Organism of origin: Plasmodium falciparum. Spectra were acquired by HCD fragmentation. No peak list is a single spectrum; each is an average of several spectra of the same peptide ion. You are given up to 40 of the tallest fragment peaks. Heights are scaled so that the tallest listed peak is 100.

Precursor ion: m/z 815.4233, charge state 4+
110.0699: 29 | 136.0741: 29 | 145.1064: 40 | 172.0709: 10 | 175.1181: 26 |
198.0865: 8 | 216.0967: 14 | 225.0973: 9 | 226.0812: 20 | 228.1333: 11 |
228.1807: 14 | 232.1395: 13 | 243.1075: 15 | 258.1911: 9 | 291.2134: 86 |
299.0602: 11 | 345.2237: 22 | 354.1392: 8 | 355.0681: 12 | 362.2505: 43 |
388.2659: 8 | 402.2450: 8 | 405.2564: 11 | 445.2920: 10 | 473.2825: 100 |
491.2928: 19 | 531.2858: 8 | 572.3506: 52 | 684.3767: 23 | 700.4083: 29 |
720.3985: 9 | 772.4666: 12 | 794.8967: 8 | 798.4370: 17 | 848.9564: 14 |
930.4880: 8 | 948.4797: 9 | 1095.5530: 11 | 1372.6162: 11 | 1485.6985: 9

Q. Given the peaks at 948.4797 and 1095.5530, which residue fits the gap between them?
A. Spacing 147.0733 -> phenylalanine (F), residue mass 147.0684.

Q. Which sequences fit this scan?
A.
#1 (+144.10)-SIQVQNQQNTNYTLDK(+144.10)FNNTQEAK(+144.10)	almost certain

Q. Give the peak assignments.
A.
136.07	imm Y
145.11	intact tag
198.09	int NT-H2O
216.10	int NT
228.13	int QV
232.14	b1+
243.11	int QN
291.21	y1+
345.22	b2+
362.25	y2+
445.29	a3+
473.28	b3+
491.29	y3+
572.35	b4+
684.38	y9++
700.41	b5+
720.40	y5+
798.44	y11++
848.96	y12++
930.49	y13++
948.48	y7+
1095.55	y8+